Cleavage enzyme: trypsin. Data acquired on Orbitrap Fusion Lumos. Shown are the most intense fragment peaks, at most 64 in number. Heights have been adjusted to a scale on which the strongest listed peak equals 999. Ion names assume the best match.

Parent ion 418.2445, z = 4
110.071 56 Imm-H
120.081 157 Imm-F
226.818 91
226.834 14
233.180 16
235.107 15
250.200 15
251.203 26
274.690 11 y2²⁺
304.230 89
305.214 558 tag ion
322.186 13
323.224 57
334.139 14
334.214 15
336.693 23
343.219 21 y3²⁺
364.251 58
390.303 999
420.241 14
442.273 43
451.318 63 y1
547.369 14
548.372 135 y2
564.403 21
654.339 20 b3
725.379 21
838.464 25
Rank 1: (+304.21)-FSDFALHPK(+304.21)
P(correct): 98%
Modified residues: a TMTpro tag on the N-terminus and a TMTpro tag on K9
Share of listed intensity explained: 39%
Measured neutral mass: 1668.949 Da
Order taken from the database: F1-D3, F4-L6